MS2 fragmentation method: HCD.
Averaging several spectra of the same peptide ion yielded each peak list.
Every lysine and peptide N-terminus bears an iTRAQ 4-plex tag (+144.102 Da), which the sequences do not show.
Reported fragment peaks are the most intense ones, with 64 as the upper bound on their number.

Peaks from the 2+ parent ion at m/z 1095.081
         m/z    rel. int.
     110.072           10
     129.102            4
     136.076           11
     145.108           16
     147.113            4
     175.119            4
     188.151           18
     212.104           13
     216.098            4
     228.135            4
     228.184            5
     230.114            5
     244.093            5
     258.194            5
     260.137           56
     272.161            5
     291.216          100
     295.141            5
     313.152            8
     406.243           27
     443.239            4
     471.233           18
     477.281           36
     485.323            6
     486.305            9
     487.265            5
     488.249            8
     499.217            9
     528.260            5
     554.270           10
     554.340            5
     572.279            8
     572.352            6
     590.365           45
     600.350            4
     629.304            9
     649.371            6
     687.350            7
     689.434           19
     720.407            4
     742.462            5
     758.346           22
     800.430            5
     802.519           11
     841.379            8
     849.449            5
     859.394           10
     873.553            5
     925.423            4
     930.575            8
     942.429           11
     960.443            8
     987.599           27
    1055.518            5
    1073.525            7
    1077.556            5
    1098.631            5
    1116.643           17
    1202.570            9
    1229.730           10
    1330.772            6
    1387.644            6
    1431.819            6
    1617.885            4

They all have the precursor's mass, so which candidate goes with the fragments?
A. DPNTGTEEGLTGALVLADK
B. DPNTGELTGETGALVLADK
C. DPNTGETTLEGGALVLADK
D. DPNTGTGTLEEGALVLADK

C, namely DPNTGETTLEGGALVLADK. A count of matched b and y ions gives 16 for A, 16 for B, 24 for C and 14 for D.

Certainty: 99%
Assigned peaks:
291.216  y1
260.137  b1
590.365  y4
477.281  y3
406.243  y2
987.599  y9
758.346  b6
689.434  y5
471.233  b3
1116.643  y10
145.108  intact tag
212.104  int. PN
802.519  y6
942.429  b8-H2O
1229.730  y11
554.270  b4-H2O
859.394  b7
1202.570  b10
629.304  b5
499.217  int. PNTGE
572.279  b4
960.443  b8
313.152  int. PNT
930.575  y8
841.379  b7-H2O
1073.525  b9
572.352  y4-H2O
1330.772  y12
1387.644  b13
1431.819  y13
873.553  y7
1055.518  b9-H2O
1098.631  y10-H2O
244.093  int. EGG
295.141  int. PNT-H2O
443.239  a3
216.098  int. NT
1617.885  y15